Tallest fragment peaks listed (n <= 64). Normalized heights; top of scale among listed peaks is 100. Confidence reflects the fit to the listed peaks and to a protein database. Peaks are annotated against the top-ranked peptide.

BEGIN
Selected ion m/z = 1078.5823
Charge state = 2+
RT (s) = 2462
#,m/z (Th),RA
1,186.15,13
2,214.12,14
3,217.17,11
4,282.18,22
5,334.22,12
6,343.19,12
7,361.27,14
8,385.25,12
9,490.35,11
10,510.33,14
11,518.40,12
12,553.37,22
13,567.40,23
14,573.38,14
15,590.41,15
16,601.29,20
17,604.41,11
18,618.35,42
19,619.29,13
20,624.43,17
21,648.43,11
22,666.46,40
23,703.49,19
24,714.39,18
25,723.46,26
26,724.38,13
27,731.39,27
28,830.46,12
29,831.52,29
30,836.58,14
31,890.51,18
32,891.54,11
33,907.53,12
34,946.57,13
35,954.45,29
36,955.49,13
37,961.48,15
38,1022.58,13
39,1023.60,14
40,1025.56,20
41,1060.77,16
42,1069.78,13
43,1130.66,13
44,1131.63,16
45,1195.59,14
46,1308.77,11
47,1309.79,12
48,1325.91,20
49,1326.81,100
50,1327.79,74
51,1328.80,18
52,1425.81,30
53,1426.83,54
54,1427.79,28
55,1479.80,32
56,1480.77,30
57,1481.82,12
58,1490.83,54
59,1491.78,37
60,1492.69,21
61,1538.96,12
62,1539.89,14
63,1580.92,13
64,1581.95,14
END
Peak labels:
- 604.41: y6
- 703.49: y7
- 831.52: y9
- 946.57: y10
- 1130.66: y12
- 1326.81: y14
- 1425.81: y15
- 1538.96: y16
- 214.12: b2
- 361.27: b3
- 490.35: b4
- 618.35: b6
- 731.39: b7
- 830.46: b8
- 1325.91: b13
- 1309.79: y14-NH3
- 343.19: b3-H2O
- 601.29: b6-NH3
- 714.39: b7-NH3
- 186.15: a2
- 590.41: a6
- 1308.77: b13-NH3 or y14-H2O
- 1069.78: parent-H2O 2+
- 619.29: b6 isotope
- 1327.79: y14 isotope
- 1539.89: y16 isotope
Best match: NVFEGAIVPVAIDGAVIAN[+0.9840]GTK, 0.90
PTMs: deamidation on N19; Chemical formula: C97H158N24O31; Calculated monoisotopic mass: 2155.1525 Da; Precursor mass error: -1.1 ppm; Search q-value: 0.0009; Measured neutral mass: 2155.150 Da; Residues the ladder does not order: N1-V2, G5-A6, P9-V10, A11-I12, G14-A15, I17-K22

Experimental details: Conditions of this sample: organism: enrichment culture (Acetobacterium wieringae and Comamonas sp.); material: cells; medium: H2/bicarbonate minimal medium; treatment: isoprene; time: 10 days. Protease used: trypsin. Measured on Orbitrap Fusion Lumos (HCD). The fragment scans are low resolution (about ±0.5 m/z).